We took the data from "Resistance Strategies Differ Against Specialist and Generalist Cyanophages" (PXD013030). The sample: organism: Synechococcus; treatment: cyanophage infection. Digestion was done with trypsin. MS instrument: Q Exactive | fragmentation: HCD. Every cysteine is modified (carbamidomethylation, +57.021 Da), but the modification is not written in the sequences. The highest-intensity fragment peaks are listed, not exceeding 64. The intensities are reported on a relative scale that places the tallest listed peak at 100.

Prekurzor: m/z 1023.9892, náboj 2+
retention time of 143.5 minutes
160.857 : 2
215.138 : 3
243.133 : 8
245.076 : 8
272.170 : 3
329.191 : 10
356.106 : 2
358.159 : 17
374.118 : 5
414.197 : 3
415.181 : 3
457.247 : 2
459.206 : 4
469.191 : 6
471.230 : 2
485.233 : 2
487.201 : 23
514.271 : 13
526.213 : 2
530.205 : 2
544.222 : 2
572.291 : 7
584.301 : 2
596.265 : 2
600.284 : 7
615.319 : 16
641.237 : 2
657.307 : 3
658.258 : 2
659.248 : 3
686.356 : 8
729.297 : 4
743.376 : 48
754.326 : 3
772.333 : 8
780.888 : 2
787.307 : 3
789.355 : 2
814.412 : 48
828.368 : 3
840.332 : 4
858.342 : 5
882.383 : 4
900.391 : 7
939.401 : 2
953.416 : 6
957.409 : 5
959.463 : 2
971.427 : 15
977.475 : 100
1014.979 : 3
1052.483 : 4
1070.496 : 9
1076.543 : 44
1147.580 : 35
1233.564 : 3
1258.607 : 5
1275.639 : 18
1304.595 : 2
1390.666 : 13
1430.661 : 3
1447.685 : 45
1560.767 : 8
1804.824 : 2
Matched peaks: 272.17 y2; 329.19 y3; 457.25 y4; 514.27 y5; 615.32 y6; 686.36 y7; 743.38 y8; 814.41 y9; 977.48 y10; 1076.54 y11; 1147.58 y12; 1275.64 y13; 1390.67 y14; 1447.69 y15; 1560.77 y16; 780.89 y16 2+; 1804.82 y18; 243.13 b2; 358.16 b3; 487.20 b4; 600.28 b5; 657.31 b6; 772.33 b7; 900.39 b8; 971.43 b9; 1070.50 b10; 1233.56 b11; 1304.60 b12; 959.46 y10-H2O; 1258.61 y13-NH3; 1430.66 y15-NH3; 469.19 b4-H2O; 754.33 b7-H2O; 882.38 b8-H2O; 953.42 b9-H2O; 1052.48 b10-H2O; 215.14 a2; 459.21 a4; 572.29 a5; 1014.98 p-H2O 2+; 245.08 int. ED; 356.11 int. EDE-H2O; 374.12 int. EDE; 414.20 int. LGDQ; 415.18 int. DELG
Interpretation: IEDELGDQAVYAGATGQGPR
Posterior probability: 99%
Modified residues: none
Molecular formula: C86H135N25O33
Error: -0.8 ppm
Intensity explained: 92%
Backbone bonds with an ion: 17 of 19
Neutral mass: 2045.964 Da
Residues the ladder does not order: I1-E2, P19-R20